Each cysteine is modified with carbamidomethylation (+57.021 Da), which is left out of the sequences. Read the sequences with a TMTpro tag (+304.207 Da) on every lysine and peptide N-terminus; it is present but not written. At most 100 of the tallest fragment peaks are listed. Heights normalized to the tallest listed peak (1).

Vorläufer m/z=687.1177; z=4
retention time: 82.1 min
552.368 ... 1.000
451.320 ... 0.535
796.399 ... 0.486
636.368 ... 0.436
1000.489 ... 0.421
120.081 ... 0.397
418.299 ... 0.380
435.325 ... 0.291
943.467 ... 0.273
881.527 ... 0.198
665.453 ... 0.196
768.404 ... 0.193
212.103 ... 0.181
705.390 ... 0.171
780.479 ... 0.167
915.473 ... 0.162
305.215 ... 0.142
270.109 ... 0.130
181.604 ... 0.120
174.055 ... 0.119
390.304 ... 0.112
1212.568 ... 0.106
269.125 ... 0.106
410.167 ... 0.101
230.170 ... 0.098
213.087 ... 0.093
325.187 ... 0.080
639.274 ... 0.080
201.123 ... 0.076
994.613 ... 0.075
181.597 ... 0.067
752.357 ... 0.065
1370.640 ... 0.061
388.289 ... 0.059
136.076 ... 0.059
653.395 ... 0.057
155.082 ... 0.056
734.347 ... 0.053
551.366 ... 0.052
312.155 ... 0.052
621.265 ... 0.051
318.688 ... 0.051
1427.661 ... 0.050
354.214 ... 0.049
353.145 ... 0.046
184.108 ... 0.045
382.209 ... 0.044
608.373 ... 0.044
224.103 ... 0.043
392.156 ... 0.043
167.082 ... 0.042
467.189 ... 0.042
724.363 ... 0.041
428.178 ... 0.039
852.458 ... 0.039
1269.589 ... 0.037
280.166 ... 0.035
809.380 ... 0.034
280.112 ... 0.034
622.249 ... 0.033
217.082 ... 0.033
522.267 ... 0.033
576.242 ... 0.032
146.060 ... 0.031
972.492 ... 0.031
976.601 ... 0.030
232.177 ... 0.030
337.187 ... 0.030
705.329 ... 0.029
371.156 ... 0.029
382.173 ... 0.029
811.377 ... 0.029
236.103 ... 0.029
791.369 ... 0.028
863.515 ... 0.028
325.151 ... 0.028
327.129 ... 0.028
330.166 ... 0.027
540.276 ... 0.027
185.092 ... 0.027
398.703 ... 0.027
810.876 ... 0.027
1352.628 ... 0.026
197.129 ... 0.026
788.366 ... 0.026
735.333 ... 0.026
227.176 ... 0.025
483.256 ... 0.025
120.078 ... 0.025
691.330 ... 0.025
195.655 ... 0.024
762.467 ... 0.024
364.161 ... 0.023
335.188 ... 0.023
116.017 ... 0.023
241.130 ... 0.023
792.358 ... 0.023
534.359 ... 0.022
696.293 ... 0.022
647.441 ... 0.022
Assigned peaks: 451.320 (y1); 552.368 (y2); 665.453 (y3); 780.479 (y4); 881.527 (y5); 994.613 (y6); 418.299 (b1); 636.368 (b2); 796.399 (b3); 943.467 (b4); 1000.489 (b5); 1212.568 (b7); 1269.589 (b8); 1370.640 (b9); 1427.661 (b10); 534.359 (y2-H2O); 647.441 (y3-H2O); 762.467 (y4-H2O); 863.515 (y5-H2O); 976.601 (y6-H2O); 1352.628 (b9-H2O); 390.304 (a1); 608.373 (a2); 768.404 (a3); 915.473 (a4); 972.492 (a5); 155.082 (int GP); 184.108 (int PN-CO); 185.092 (int PD-CO); 212.103 (int PN); 213.087 (int PD); 217.082 (int TD); 227.176 (int IL); 269.125 (int GPN); 270.109 (int GPD); 312.155 (int LTD-H2O); 325.187 (int PNI); 327.129 (int GPDG); 330.166 (int LTD); 371.156 (int PDGT); 382.209 (int GPNI); 428.178 (int PDGTG); 120.081 (imm F); 305.215 (whole tag)
Proposed peptides:
1) IW(+31.99)CFGPDGTGPNILTDITK | 90%
PTMs: dioxidation on W2
Formula: C111[13C]14H195N25[15N]4O37S
Calculated monoisotopic mass: 2744.4340 Da
Precursor error: +2.8 ppm
Matched intensity: 71%
Cleavages seen: 15 of 18
Protein's organism: Mus musculus
Observed mass: 2744.442 Da
Order not shown by the fragments: P6-D7, P11-I13

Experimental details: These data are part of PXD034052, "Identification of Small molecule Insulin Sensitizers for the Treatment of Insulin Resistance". The sample was taken from Mus musculus. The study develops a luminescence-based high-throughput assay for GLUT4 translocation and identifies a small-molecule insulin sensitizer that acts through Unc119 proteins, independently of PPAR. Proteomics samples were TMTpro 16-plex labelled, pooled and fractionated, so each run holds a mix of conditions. Reduction, alkylation, SP3 cleanup, trypsin/Lys-C digestion, TMTpro-16plex labelling, pooling, basic pH reverse-phase fractionation (24 fractions, 12 analysed), stage-tip desalting, LC-MS/MS on Orbitrap Eclipse. Sample conditions: multiplex: pooled TMTpro-16plex channels of mixed experimental conditions. The digestion used trypsin. Mass spectrometer Orbitrap Eclipse, fragmentation HCD.